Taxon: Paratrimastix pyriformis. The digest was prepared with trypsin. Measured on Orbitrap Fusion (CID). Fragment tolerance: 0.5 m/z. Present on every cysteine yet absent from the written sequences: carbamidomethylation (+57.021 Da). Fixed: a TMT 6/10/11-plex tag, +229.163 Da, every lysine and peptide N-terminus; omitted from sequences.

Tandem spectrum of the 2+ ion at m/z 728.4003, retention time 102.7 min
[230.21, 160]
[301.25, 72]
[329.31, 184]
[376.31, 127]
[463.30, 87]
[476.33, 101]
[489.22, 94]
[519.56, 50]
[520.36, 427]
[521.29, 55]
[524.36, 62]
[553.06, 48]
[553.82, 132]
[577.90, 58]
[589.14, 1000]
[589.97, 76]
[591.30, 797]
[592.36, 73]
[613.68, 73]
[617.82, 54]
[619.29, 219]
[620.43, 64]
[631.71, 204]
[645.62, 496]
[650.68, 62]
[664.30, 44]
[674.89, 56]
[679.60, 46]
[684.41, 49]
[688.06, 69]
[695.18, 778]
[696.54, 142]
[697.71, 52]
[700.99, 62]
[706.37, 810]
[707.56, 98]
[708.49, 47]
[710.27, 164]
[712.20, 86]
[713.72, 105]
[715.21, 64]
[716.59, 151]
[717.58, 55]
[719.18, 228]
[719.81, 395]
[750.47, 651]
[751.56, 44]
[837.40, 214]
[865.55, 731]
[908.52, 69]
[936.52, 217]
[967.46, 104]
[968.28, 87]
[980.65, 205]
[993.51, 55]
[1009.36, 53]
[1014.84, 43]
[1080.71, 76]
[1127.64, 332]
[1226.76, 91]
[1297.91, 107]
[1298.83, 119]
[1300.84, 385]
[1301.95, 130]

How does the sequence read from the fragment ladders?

The precursor appears at m/z 728.4003 with charge 2+; its neutral mass is 1454.786 Da.

y series, C-terminal residue first, counted from water plus a proton (19.018):
y1 376.31: +357.29 = K(+229.16)
y2 463.30: +86.99 = S
y3 520.36: +57.06 = G
y4 619.29: +98.93 = V
y5 750.47: +131.18 = M
y6 865.55: +115.08 = D
y7 980.65: +115.10 = D
y8 1127.64: +146.99 = F
What remains between the final y ion and the whole peptide (MH+)? 328.15 = V with the terminal +229.16

b ladder, starting at 1.007 for a proton, read from the N-terminus:
b1 329.31: +328.30 = V with the terminal +229.16
b2 476.33: +147.02 = F
b3 591.30: +114.97 = D
b4 706.37: +115.07 = D
b5 837.40: +131.03 = M
b6 936.52: +99.12 = V
b7 993.51: +56.99 = G
b8 1080.71: +87.20 = S
Step from the last b ion to MH+ less water: 357.07 = K(+229.16)

The match is the peptide VFDDMVGSK. Its calculated mass is 1454.784 Da.

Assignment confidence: 99%
Assigned peaks:
ion	m/z
a1	301.25
b1	329.31
y1	376.31
y2	463.30
b2	476.33
y3	520.36
y3 13C	521.29
b3	591.30
b3 13C	592.36
y4	619.29
y4 13C	620.43
b4	706.37
b4 13C	707.56
precursor-H2O(2+)	719.81
y5	750.47
y5 13C	751.56
b5	837.40
y6	865.55
a6	908.52
b6	936.52
y7	980.65
b7	993.51
b8	1080.71
y8	1127.64